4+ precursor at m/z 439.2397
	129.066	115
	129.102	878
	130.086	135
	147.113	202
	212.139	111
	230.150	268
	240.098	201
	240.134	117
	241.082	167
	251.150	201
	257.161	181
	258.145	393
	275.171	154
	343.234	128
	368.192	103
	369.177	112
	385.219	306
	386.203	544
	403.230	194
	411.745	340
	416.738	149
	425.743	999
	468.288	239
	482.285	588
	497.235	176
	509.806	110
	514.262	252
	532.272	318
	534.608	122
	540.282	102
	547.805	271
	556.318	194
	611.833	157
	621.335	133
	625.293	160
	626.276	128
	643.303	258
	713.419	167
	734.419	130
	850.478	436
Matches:
1. TKLEQLHIMQEQQK (near certain)
Chemical formula: C75H128N22O24S
Share of listed intensity explained: 73%
Cleavages seen: 10 of 13
From protein: SCY1-like protein 2 (SCYL2, Q6P3W7)
Protein positions: 608-621
Organism: Homo sapiens
Assignments: 147.113: y1, 275.171: y2, 403.230: y3, 532.272: y4, 230.150: b2, 343.234: b3, 713.419: b6, 850.478: b7, 425.743: b7^2, 482.285: b8^2, 547.805: b9^2, 611.833: b10^2, 129.102: y1-H2O, 130.086: y1-NH3, 257.161: y2-H2O, 258.145: y2-NH3, 385.219: y3-H2O, 386.203: y3-NH3, 514.262: y4-H2O, 643.303: y5-NH3, 212.139: b2-H2O, 416.738: b7-H2O^2, 251.150: internal-LH

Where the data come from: The sample was prepared from Homo sapiens. Digestion protease: trypsin. MS2 fragmentation method: HCD.